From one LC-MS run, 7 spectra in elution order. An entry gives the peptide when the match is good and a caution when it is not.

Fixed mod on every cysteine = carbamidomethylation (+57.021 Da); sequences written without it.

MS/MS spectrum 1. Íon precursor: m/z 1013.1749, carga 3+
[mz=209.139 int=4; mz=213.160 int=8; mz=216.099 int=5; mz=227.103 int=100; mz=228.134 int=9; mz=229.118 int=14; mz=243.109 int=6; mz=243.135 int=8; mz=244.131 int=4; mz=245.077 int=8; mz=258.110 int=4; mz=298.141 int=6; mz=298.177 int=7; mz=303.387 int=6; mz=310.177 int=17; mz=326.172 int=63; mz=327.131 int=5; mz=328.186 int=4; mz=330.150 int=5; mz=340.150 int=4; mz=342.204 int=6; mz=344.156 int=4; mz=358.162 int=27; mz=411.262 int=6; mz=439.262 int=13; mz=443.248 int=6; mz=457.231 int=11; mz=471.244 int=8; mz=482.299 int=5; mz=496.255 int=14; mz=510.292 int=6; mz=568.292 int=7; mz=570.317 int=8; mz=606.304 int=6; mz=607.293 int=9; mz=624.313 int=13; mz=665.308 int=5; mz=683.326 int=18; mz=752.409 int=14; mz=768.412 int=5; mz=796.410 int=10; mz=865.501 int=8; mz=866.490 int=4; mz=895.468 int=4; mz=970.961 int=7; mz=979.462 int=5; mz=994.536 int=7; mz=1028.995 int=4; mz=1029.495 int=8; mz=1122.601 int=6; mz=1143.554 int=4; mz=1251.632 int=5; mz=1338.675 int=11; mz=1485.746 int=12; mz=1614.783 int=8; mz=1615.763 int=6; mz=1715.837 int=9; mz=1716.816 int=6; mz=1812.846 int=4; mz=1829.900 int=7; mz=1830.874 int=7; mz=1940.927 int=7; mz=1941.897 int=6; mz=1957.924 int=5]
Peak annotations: {"326.172": "int. PEV", "358.162": "int. LED", "683.326": "int. PEVLED", "310.177": "y2", "496.255": "y3", "752.409": "b7", "624.313": "y4", "1485.746": "y11", "1338.675": "y10", "457.231": "int. VLED", "607.293": "y4-NH3", "1715.837": "y13", "1029.495": "y16(2+)", "471.244": "int. EVLE", "865.501": "y6", "1614.783": "y12", "1830.874": "y14", "994.536": "y7", "1940.927": "y15-H2O", "970.961": "y15-H2O(2+)", "606.304": "y4-H2O", "1941.897": "y15-NH3", "298.141": "int. APE", "342.204": "int. EVL", "510.292": "b5", "1122.601": "y8", "1251.632": "y9", "482.299": "a5", "1812.846": "y14-H2O", "340.150": "int. LED-H2O", "328.186": "int. DLV", "1143.554": "y18(2+)"}
Assignment: LAPEVLEDLVQN(+0.98)TEFSEQELKQWYK
Confidence: likely
Close rivals: LAPEVLEDLVQ(+0.98)NTEFSEQELKQWYK [unlikely]; LAPEVLEDLVQNTEFSEQELKQWYK picked at isotope +1 [unlikely]
From protein: Hippocalcin-like protein 4 (HPCAL4, A0ABI8AHS7)
Protein positions: 64-88

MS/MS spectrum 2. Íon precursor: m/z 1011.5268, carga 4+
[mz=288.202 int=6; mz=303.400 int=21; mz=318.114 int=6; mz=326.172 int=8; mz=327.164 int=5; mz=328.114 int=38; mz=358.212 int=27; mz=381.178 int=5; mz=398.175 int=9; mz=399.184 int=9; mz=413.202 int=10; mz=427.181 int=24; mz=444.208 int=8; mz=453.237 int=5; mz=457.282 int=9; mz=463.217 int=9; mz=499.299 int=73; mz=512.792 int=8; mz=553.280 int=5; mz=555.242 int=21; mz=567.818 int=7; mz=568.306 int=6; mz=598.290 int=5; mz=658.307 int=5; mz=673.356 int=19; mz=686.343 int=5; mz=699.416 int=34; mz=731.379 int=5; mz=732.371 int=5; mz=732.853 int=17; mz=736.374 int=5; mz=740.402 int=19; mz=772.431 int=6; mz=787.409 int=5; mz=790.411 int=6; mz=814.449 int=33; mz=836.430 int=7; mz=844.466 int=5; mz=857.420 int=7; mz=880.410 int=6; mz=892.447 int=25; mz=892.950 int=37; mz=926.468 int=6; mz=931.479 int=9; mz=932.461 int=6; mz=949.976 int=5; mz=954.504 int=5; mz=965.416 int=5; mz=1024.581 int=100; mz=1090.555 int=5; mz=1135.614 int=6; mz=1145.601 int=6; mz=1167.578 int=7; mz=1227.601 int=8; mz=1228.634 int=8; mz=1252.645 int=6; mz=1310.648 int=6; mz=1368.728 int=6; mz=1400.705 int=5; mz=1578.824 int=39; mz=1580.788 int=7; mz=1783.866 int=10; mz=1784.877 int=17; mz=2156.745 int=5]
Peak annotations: {"1024.581": "y10", "499.299": "y5", "1578.824": "y15", "328.114": "int. PDD", "699.416": "y7", "814.449": "y8", "358.212": "int. PIF", "427.181": "int. DVPD", "555.242": "int. PDDVQ", "673.356": "int. PIFVTD", "413.202": "int. TDVP", "463.217": "int. FVTD", "457.282": "int. PIFV", "512.792": "y10(2+)", "326.172": "int. PID", "567.818": "y11-H2O(2+)", "1135.614": "y11-NH3", "568.306": "y11-NH3(2+)", "926.468": "b9-H2O", "732.371": "y14-H2O(2+)"}
Assignment: AWQTATATLSASNLIYPIFVTDVPDDVQPIDSLPGVAR picked at isotope +1
Confidence: possible
Close rivals: AWQTATATLSASN(+0.98)LIYPIFVTDVPDDVQPIDSLPGVAR [unlikely]
The 1 Da shift has two readings: isotope or deamidation.

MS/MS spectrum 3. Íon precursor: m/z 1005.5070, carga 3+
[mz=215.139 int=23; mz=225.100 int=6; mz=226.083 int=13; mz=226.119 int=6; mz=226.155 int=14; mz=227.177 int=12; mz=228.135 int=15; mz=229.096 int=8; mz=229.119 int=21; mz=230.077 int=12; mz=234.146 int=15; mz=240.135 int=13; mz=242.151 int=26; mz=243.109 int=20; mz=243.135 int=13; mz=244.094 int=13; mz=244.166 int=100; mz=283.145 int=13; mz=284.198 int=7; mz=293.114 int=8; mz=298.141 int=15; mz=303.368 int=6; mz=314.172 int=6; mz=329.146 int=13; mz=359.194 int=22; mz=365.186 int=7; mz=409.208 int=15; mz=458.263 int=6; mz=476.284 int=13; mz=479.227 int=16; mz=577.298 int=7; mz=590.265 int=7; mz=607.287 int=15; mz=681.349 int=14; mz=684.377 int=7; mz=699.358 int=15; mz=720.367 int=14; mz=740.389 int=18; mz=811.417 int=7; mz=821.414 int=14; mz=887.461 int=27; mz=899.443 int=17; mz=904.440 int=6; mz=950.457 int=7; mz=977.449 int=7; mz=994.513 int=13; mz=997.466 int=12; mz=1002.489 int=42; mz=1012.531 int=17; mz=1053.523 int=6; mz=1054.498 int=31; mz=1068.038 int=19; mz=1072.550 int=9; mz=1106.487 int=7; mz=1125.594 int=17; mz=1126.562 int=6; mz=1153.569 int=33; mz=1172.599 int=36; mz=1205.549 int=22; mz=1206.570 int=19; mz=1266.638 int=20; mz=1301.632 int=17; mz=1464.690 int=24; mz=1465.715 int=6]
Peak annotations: {"244.166": "y2", "359.194": "y3", "1205.549": "y10", "1068.038": "b19-NH3(2+)", "1012.531": "b9", "1125.594": "b10", "899.443": "b8", "699.358": "b6", "226.155": "y2-H2O", "681.349": "b6-H2O", "329.146": "b3", "994.513": "b9-H2O", "977.449": "y8", "1106.487": "y9", "684.377": "y6-H2O", "458.263": "y4", "314.172": "int. LEA"}
Assignment: EAQKELEALIQNLDNVVEDCMLVDPK picked at isotope +1
Confidence: likely
Close rivals: EAQKELEALIQN(+0.98)LDNVVEDCMLVDPK [unlikely]; EAQKELEALIQNLDN(+0.98)VVEDCMLVDPK [unlikely]
The 1 Da shift has two readings: isotope or deamidation.
From protein: Vigilin (HDLBP, A0ABI7XHM9)
Protein positions: 785-810

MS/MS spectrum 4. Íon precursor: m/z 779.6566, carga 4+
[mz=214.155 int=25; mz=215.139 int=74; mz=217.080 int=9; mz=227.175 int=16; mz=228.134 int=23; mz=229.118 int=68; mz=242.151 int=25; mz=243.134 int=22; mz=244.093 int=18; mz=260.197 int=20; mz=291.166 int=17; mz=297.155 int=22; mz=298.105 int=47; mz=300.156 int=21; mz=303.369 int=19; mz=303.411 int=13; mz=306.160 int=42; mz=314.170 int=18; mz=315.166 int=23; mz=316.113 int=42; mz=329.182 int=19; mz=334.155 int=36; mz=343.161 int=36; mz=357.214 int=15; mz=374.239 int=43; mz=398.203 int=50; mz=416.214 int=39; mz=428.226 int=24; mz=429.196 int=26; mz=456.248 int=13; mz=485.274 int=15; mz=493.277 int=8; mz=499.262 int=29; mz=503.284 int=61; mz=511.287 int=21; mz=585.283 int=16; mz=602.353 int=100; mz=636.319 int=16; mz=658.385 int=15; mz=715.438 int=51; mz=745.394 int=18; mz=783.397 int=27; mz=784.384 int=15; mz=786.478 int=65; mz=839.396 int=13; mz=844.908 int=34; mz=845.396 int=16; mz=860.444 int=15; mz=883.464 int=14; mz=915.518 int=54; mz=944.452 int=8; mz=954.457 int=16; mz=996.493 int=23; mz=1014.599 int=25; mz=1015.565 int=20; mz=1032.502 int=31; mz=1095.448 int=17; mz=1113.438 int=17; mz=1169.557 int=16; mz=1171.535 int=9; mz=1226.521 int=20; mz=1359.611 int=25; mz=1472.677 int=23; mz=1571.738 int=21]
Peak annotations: {"602.353": "y5", "215.139": "b2", "786.478": "y7", "503.284": "y4", "915.518": "y8", "715.438": "y6", "398.203": "b4-H2O", "374.239": "y3", "416.214": "b4", "343.161": "int. VEN", "1014.599": "y9", "315.166": "int. LNS", "297.155": "int. LNS-H2O", "300.156": "int. VEA", "511.287": "b5-H2O", "260.197": "y2", "329.182": "b3", "314.170": "int. EAI", "357.214": "y3-NH3", "784.384": "b16-NH3(2+)", "485.274": "y4-H2O", "456.248": "int. IVEN", "944.452": "b19(2+)"}
Assignment: TLNSISTSTDAASVVHSTDLVVEAIVENLK picked at isotope +2
Confidence: probable
Mods: none
Elemental formula: C133H225N35O50
Theoretical neutral mass: 3112.6140 Da
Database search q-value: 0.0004
From protein: 3-hydroxyacyl-CoA dehydrogenase (HADH, A0ABI7YAW0)
Protein positions: 102-131
Stretches of unproven order: T1-L2, I5-D19, L20-V21, L29-K30

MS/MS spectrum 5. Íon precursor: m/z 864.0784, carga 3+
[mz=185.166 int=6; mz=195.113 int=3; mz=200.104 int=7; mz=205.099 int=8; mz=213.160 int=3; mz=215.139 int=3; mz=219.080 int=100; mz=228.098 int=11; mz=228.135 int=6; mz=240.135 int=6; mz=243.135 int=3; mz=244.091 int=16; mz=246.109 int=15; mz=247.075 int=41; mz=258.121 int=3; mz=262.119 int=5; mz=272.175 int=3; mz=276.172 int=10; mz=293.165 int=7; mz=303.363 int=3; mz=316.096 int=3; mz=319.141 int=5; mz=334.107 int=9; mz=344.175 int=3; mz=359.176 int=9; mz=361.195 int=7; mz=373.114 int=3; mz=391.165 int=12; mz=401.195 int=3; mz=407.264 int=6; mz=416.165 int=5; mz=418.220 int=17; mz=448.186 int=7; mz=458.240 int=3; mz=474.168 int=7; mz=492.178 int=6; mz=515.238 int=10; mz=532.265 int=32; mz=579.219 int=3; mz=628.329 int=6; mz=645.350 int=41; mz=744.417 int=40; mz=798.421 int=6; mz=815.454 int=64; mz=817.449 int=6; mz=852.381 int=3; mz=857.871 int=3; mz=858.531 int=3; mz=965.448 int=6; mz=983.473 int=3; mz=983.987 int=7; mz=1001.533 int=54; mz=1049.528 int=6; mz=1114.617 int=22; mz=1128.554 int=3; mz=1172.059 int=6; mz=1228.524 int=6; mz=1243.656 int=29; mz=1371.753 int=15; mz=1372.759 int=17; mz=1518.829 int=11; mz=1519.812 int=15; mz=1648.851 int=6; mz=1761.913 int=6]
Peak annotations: {"219.080": "a2", "815.454": "y7", "1001.533": "y8", "645.350": "y5", "247.075": "b2", "744.417": "y6", "532.265": "y4", "1243.656": "y10", "1114.617": "y9", "1372.759": "y11 13C", "418.220": "y3", "246.109": "int. SGT", "1371.753": "y11", "1518.829": "y12", "228.098": "int. SGT-H2O", "276.172": "int. FK", "515.238": "y4-NH3", "334.107": "b3", "205.099": "int. GF", "474.168": "b5-H2O", "983.987": "y16(2+)", "361.195": "y2", "185.166": "int. VL-CO", "1172.059": "y20(2+)", "628.329": "y5-NH3", "228.135": "int. LN", "492.178": "b5", "1049.528": "y17(2+)", "798.421": "y7-NH3", "258.121": "y4-NH3(2+)", "215.139": "int. EL-CO", "316.096": "b3-H2O", "243.135": "int. EL", "344.175": "y2-NH3", "401.195": "y3-NH3", "213.160": "int. VL", "1128.554": "y19(2+)", "373.114": "b4-H2O"}
Assignment: DMSGTMGFN(+0.98)EFKELWAVLNGWR picked at isotope +1
Confidence: probable
Mods: deamidation on N9
Elemental formula: C117H169N29O34S2
Theoretical neutral mass: 2588.1828 Da
From protein: EF-hand domain-containing protein (SRI, A0ABI7WBZ3)
Protein positions: 134-155
Stretches of unproven order: D1-M2, G4-T5, G7-E10, W21-R22

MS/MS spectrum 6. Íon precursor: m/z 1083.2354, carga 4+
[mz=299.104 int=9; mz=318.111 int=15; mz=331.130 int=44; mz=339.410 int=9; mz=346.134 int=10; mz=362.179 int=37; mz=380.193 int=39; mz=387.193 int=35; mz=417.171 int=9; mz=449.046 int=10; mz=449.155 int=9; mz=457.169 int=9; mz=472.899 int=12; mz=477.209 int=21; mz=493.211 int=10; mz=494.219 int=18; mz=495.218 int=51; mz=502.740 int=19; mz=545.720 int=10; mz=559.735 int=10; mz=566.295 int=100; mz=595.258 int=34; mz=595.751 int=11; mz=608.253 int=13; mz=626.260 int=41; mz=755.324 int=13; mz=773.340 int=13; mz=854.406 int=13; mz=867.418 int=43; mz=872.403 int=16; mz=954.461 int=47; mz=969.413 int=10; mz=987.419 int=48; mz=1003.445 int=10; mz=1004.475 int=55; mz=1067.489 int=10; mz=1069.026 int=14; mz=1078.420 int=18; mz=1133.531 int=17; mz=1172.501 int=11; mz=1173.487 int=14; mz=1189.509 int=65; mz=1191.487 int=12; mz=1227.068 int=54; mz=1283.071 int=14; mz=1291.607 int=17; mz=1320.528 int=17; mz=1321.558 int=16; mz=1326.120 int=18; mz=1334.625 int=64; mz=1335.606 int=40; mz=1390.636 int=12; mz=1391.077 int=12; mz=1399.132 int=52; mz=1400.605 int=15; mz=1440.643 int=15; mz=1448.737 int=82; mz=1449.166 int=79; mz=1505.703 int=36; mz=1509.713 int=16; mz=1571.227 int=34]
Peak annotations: {"566.295": "y4", "1449.166": "y24(2+)", "1189.509": "b10", "1004.475": "y8", "1227.068": "y20(2+)", "495.218": "b4", "987.419": "b8", "954.461": "y15(2+)", "867.418": "y7", "626.260": "b5", "380.193": "b3", "362.179": "b3-H2O", "1505.703": "y25(2+)", "595.258": "b10(2+)", "1571.227": "y26(2+)", "477.209": "b4-H2O", "502.740": "y8(2+)", "1326.120": "y22-H2O(2+)", "494.219": "b8(2+)", "1133.531": "y9", "1320.528": "b11", "1291.607": "y21(2+)", "872.403": "b7", "1509.713": "y12", "1440.643": "y24-NH3(2+)", "318.111": "int. DMA", "1283.071": "y21-NH3(2+)", "608.253": "b5-H2O", "773.340": "b6", "755.324": "b6-H2O", "1390.636": "y23-H2O(2+)", "493.211": "int. DMFV", "969.413": "b8-H2O", "559.735": "b9(2+)", "449.155": "int. DMAM"}
Assignment: ELHDMFVDMAMLVESQ(+0.98)GEMIDRIEYNVEHSVDYVER
Confidence: possible
Close rivals: ELHDMFVDMAMLVESQGEMIDRIEYNVEHSVDYVER picked at isotope +1 [unlikely]
The 1 Da shift has two readings: isotope or deamidation.

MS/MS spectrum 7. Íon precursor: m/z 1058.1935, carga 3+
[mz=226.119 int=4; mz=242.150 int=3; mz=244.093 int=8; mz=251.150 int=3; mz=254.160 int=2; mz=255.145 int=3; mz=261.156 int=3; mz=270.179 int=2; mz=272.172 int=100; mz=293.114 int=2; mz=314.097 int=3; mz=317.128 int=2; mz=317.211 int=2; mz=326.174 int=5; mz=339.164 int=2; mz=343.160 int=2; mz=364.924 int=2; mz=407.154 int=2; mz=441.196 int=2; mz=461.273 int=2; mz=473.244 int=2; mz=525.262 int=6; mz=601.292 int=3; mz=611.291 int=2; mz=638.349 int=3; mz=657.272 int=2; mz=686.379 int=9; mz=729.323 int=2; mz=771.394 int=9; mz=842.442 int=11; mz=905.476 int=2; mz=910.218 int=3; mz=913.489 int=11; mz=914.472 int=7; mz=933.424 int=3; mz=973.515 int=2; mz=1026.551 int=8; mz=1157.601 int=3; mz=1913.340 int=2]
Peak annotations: {"272.172": "y2", "842.442": "y8", "913.489": "y9", "771.394": "y7", "244.093": "int. DQ", "1026.551": "y10", "255.145": "y2-NH3", "242.150": "int. QL", "314.097": "b3-H2O", "601.292": "y5", "638.349": "int. PDLAQL", "1157.601": "y11", "343.160": "int. VDQ", "293.114": "int. YE", "407.154": "int. YEN", "317.128": "int. NAM", "270.179": "int. GLV", "657.272": "b6", "254.160": "y2-H2O"}
Assignment: DSEPDLAQLLVDQIYENAMIAAGLVDDPR picked at isotope +1
Confidence: likely
Close rivals: DSEPDLAQLLVDQIYEN(+0.98)AMIAAGLVDDPR [unlikely]
The 1 Da shift has two readings: isotope or deamidation.
From protein: Histidine kinase/HSP90-like ATPase domain-containing protein (TRAP1, A0ABI7WSF0)
Protein positions: 673-701

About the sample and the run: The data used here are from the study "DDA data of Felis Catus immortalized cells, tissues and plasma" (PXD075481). In terms of species, the sample is from Felis catus. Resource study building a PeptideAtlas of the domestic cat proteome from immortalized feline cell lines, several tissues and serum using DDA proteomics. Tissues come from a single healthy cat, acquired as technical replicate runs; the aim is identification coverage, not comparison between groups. Recorded for this sample: material: brain tissue; health: healthy. Digested with trypsin. Fragment spectra were generated by HCD and measured on Q Exactive HF.